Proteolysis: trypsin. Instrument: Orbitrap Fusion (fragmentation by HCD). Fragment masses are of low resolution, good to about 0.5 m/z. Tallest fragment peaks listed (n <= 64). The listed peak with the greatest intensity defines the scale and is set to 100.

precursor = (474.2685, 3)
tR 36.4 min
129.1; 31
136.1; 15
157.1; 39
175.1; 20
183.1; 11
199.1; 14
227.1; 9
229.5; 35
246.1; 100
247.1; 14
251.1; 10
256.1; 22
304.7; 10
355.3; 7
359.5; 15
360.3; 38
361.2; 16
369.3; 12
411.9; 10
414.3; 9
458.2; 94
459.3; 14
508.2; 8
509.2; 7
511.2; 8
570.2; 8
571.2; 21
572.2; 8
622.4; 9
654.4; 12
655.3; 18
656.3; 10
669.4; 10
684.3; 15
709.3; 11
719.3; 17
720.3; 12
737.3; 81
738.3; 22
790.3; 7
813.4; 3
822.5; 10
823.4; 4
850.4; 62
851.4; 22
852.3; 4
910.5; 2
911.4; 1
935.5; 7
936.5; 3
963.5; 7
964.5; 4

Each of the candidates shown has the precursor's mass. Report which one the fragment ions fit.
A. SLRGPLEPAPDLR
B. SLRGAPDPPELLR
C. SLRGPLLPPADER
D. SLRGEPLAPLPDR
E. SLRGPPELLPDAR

The answer is SLRGPPELLPDAR, option E. b and y ions matched in the spectrum: 8 for A, 4 for B, 8 for C, 3 for D and 17 for E.

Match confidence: 99%
Explained peaks: y1-18 157.1; y1 175.1; b2-18 183.1; y4(2+) 229.5; y2 246.1; b5(2+) 256.1; b6(2+) 304.7; b7-18(2+) 360.3; y3 361.2; b7(2+) 369.3; b4 414.3; y4 458.2; y4 isotope 459.3; b5 511.2; y5 571.2; y5 isotope 572.2; y6 684.3; b7-18 719.3; b7 737.3; b7 isotope 738.3; y7 813.4; b8 850.4; b8 isotope 851.4; y8 910.5; y8 isotope 911.4; b9 963.5; b9 isotope 964.5